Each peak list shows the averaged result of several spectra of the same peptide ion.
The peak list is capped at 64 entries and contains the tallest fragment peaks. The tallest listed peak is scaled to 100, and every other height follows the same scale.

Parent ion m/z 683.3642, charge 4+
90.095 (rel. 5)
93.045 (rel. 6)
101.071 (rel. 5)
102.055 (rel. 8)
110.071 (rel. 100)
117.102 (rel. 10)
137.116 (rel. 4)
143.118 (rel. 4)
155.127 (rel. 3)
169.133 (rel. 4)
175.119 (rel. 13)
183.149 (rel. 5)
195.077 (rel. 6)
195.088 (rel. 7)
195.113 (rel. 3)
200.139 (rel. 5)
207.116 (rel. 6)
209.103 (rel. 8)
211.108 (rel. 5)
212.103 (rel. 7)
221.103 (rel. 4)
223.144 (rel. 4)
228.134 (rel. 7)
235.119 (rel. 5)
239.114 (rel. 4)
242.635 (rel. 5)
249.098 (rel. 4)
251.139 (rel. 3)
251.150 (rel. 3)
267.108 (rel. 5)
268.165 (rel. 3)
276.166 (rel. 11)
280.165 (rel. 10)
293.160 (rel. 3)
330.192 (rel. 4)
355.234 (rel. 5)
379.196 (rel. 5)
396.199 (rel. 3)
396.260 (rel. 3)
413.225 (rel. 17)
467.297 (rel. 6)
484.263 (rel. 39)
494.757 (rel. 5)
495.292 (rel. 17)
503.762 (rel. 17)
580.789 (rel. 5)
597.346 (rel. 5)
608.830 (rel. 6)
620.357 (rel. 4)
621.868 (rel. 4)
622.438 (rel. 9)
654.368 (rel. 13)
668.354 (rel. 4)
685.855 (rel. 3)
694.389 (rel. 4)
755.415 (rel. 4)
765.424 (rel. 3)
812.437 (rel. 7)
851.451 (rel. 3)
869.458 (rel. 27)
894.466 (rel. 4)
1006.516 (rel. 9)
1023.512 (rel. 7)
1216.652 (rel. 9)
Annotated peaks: [(175.119, "y1"), (276.166, "y2"), (413.225, "y3"), (207.116, "y3++"), (484.263, "y4"), (242.635, "y4++"), (597.346, "y5"), (654.368, "y6"), (755.415, "y7"), (812.437, "y8"), (869.458, "y9"), (1006.516, "y10"), (503.762, "y10++"), (1216.652, "y12"), (608.830, "y12++"), (396.199, "y3-NH3"), (851.451, "y9-H2O"), (494.757, "y10-H2O++"), (668.354, "y13-H2O++"), (143.118, "a2"), (195.088, "int HG"), (200.139, "int VQ-CO"), (209.103, "int AH"), (221.103, "int HT-H2O"), (228.134, "int VQ"), (235.119, "int HP"), (239.114, "int HT"), (249.098, "int EH-H2O"), (251.150, "int LH"), (267.108, "int EH"), (101.071, "Imm-Q"), (102.055, "Imm-E"), (110.071, "Imm-H")]
Candidate sequences:
#1 LGK(+8.01)VQMLAQAAEEHPLHGGTGIAHTR (0.90)
Mods: a heavy SILAC label on K3; Formula: C111[13C]6H192N36[15N]2O35S; Theoretical neutral mass: 2729.4275 Da; Source protein: Glutamine--fructose-6-phosphate aminotransferase [isomerizing] (glmS, P17169); Species: Escherichia coli; Residues whose order the peaks leave open: L1-H14, P15-L16

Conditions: The sample originates from Escherichia coli. MS/MS fragmentation: HCD.